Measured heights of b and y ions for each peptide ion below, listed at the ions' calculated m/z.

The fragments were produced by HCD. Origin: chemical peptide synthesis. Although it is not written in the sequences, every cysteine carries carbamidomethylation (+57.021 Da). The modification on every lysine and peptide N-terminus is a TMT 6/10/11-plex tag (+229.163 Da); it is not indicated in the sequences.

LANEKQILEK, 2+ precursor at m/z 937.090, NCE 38
  (343.254, 529) [b1]
  (376.276, 1000) [y1]
  (414.291, 353) [b2]
  (505.318, 382) [y2]
  (528.334, 206) [b3]
  (571.850, 294) [b6^2]
  (608.905, 206) [y6^2]
  (618.402, 471) [y3]
  (628.392, 235) [b7^2]
  (657.377, 294) [b4]
  (684.934, 147) [b8^2]
  (730.448, 177) [y8^2]
  (731.486, 353) [y4]
  (749.456, 88) [b9^2]
  (765.966, 206) [y9^2]
  (859.545, 323) [y5]
  (1014.635, 294) [b5]
  (1142.693, 529) [b6]
  (1216.803, 118) [y6]
  (1255.777, 294) [b7]
  (1368.861, 177) [b8]
  (1459.888, 118) [y8]
  (1497.904, 118) [b9]
  (1530.926, 118) [y9]

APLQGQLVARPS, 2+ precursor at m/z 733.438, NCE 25
  (203.103, 100) [y2]
  (301.207, 1000) [b1]
  (359.204, 50) [y3]
  (430.241, 60) [y4]
  (511.344, 30) [b3]
  (529.309, 50) [y5]
  (583.338, 260) [y11^2]
  (632.390, 730) [b10^2]
  (639.403, 60) [b4]
  (680.917, 70) [b11^2]
  (824.483, 80) [b6]
  (827.473, 90) [y8]
  (937.567, 50) [b7]
  (955.532, 50) [y9]
  (1036.635, 60) [b8]
  (1068.616, 30) [y10]
  (1107.672, 40) [b9]
  (1165.669, 660) [y11]

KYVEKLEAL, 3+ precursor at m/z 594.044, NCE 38
  (132.102, 250) [y1]
  (203.139, 250) [y2]
  (294.218, 812) [b1^2]
  (375.749, 937) [b2^2]
  (425.284, 1000) [b3^2]
  (489.805, 812) [b4^2]
  (587.428, 250) [b1]
  (668.434, 250) [b5^2]
  (724.976, 187) [b6^2]
  (750.491, 62) [b2]
  (789.497, 375) [b7^2]
  (802.524, 375) [y5]
  (825.016, 62) [b8^2]
  (849.560, 62) [b3]
  (931.566, 375) [y6]
  (978.602, 125) [b4]
  (1030.635, 187) [y7]
  (1193.698, 250) [y8]

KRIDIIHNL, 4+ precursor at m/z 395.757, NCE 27
  (132.102, 50) [y1]
  (246.145, 80) [y2]
  (248.515, 10) [b2^3]
  (324.552, 470) [b4^3]
  (362.246, 140) [b5^3]
  (372.268, 10) [b2^2]
  (383.204, 30) [y3]
  (399.941, 470) [b6^3]
  (445.627, 820) [b7^3]
  (483.642, 270) [b8^3]
  (486.324, 280) [b4^2]
  (496.288, 20) [y4]
  (542.866, 300) [b5^2]
  (599.408, 1000) [b6^2]
  (609.372, 30) [y5]
  (667.937, 80) [b7^2]

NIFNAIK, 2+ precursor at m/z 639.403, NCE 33
  (344.213, 790) [b1]
  (376.276, 1000) [y1]
  (457.297, 710) [b2]
  (489.360, 340) [y2]
  (560.397, 300) [y3]
  (604.366, 320) [b3]
  (674.440, 470) [y4]
  (718.409, 300) [b4]
  (789.446, 410) [b5]
  (821.508, 700) [y5]
  (902.530, 320) [b6]
  (934.592, 250) [y6]

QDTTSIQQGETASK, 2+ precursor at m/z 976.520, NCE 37
  (358.229, 430) [b1]
  (376.276, 420) [y1]
  (463.308, 520) [y2]
  (473.256, 1000) [b2]
  (475.261, 10) [y7^2]
  (534.345, 330) [y3]
  (574.303, 300) [b3]
  (635.393, 430) [y4]
  (675.351, 310) [b4]
  (762.383, 600) [b5]
  (764.435, 110) [y5]
  (821.457, 510) [y6]
  (875.467, 330) [b6]
  (949.515, 270) [y7]
  (1003.526, 340) [b7]
  (1077.574, 280) [y8]
  (1131.584, 150) [b8]
  (1188.606, 50) [b9]
  (1190.658, 100) [y9]
  (1277.690, 130) [y10]
  (1317.648, 100) [b10]
  (1378.738, 70) [y11]
  (1418.696, 40) [b11]
  (1479.785, 100) [y12]
  (1489.733, 40) [b12]
  (1576.765, 30) [b13]
  (1594.812, 80) [y13]

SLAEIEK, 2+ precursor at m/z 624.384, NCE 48
  (317.202, 1000) [b1]
  (376.276, 460) [y1]
  (430.286, 630) [b2]
  (501.323, 550) [b3]
  (505.318, 260) [y2]
  (618.402, 170) [y3]
  (630.366, 830) [b4]
  (743.450, 120) [b5]
  (747.445, 70) [y4]
  (818.482, 70) [y5]
  (872.493, 70) [b6]

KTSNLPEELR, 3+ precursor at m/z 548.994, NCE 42
  (175.119, 770) [y1]
  (288.203, 860) [y2]
  (294.218, 90) [b1^2]
  (322.174, 40) [y5^2]
  (344.742, 80) [b2^2]
  (388.258, 220) [b3^2]
  (417.246, 170) [y3]
  (445.279, 1000) [b4^2]
  (501.821, 480) [b5^2]
  (546.288, 60) [y4]
  (550.347, 30) [b6^2]
  (587.428, 40) [b1]
  (614.869, 190) [b7^2]
  (643.341, 290) [y5]
  (679.390, 60) [b8^2]
  (756.425, 60) [y6]
  (775.508, 20) [b3]
  (870.468, 30) [y7]
  (889.551, 110) [b4]
  (957.500, 50) [y8]
  (1002.635, 30) [b5]
  (1058.548, 80) [y9]

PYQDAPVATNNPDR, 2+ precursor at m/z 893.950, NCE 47
  (175.119, 1000) [y1]
  (290.146, 20) [y2]
  (327.223, 30) [b1]
  (387.199, 230) [y3]
  (490.286, 240) [b2]
  (501.242, 90) [y4]
  (615.284, 50) [y5]
  (618.345, 140) [b3]
  (716.332, 50) [y6]
  (733.372, 730) [b4]
  (787.369, 40) [y7]
  (804.409, 290) [b5]
  (901.462, 50) [b6]
  (983.490, 60) [y9]
  (1000.530, 40) [b7]
  (1054.528, 100) [y10]

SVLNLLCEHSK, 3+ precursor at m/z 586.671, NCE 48
  (300.687, 90) [y3^2]
  (317.202, 310) [b1]
  (376.276, 440) [y1]
  (416.271, 640) [b2]
  (445.224, 10) [y5^2]
  (463.308, 660) [y2]
  (529.355, 570) [b3]
  (600.367, 150) [y3]
  (643.398, 1000) [b4]
  (729.409, 30) [y4]
  (756.482, 210) [b5]
  (869.566, 40) [b6]
  (889.440, 40) [y5]
  (1002.524, 10) [y6]
  (1029.596, 10) [b7]

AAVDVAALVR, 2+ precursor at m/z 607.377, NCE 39
  (175.119, 720) [y1]
  (274.187, 80) [y2]
  (301.207, 320) [b1]
  (372.244, 300) [b2]
  (387.271, 50) [y3]
  (458.309, 60) [y4]
  (471.313, 150) [b3]
  (529.346, 90) [y5]
  (586.340, 1000) [b4]
  (628.414, 850) [y6]
  (685.408, 510) [b5]
  (743.441, 140) [y7]
  (756.445, 580) [b6]
  (827.482, 710) [b7]
  (842.509, 100) [y8]
  (913.547, 220) [y9]
  (940.567, 140) [b8]

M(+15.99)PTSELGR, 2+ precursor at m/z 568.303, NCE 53
  (175.119, 1000) [y1]
  (232.140, 270) [y2]
  (345.224, 520) [y3]
  (377.206, 110) [b1]
  (474.267, 120) [y4]
  (561.299, 310) [y5]
  (575.306, 10) [b3]
  (662.338, 80) [b4]
  (759.400, 200) [y7]

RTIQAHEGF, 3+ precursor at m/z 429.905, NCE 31
  (166.086, 360) [y1]
  (193.639, 10) [b1^2]
  (223.108, 160) [y2]
  (364.734, 180) [b4^2]
  (400.253, 440) [b5^2]
  (468.782, 1000) [b6^2]
  (489.209, 20) [y4]
  (533.304, 160) [b7^2]
  (560.246, 20) [y5]
  (561.815, 180) [b8^2]
  (600.403, 10) [b3]
  (728.462, 80) [b4]
  (799.499, 350) [b5]

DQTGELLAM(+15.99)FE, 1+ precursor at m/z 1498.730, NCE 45
  (148.060, 20) [y1]
  (295.129, 30) [y2]
  (345.197, 1000) [b1]
  (473.256, 410) [b2]
  (574.303, 260) [b3]
  (631.325, 390) [b4]
  (760.367, 850) [b5]
  (873.452, 200) [b6]
  (986.536, 60) [b7]
  (1057.573, 10) [b8]